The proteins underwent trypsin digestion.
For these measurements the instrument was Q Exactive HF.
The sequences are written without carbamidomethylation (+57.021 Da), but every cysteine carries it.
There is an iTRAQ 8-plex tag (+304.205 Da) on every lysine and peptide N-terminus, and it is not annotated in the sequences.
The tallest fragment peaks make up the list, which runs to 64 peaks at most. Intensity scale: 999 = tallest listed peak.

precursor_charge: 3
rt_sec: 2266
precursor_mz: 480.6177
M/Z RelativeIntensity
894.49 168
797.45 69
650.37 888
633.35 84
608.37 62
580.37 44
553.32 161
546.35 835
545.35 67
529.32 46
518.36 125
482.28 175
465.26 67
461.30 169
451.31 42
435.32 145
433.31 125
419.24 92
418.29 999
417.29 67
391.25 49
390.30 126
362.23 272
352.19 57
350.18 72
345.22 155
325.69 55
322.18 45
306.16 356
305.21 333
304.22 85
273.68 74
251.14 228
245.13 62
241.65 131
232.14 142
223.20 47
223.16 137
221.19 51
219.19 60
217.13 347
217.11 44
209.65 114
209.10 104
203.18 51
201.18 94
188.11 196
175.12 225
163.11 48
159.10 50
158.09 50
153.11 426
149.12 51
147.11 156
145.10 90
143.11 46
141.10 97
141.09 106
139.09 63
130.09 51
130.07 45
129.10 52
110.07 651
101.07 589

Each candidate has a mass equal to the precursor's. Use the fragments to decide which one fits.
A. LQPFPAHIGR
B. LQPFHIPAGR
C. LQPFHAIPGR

Answer: A
Matched b and y ions per candidate: 12 for A, 8 for B and 8 for C.

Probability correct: 99%
Matched peaks:
| m/z | ion |
|---|---|
| 101.07 | Q immonium |
| 110.07 | H immonium |
| 158.09 | y1-NH3 |
| 175.12 | y1 |
| 209.10 | internal-AH |
| 217.13 | internal-PF-CO |
| 232.14 | y2 |
| 241.65 | y4^2 |
| 245.13 | internal-PF |
| 306.16 | internal-PAH |
| 322.18 | internal-AHI |
| 325.69 | y6^2 |
| 345.22 | y3 |
| 390.30 | a1 |
| 418.29 | b1 |
| 419.24 | internal-PAHI |
| 465.26 | y4-NH3 |
| 482.28 | y4 |
| 518.36 | a2 |
| 529.32 | b2-NH3 |
| 546.35 | b2 |
| 553.32 | y5 |
| 633.35 | y6-NH3 |
| 650.37 | y6 |
| 797.45 | y7 |
| 894.49 | y8 |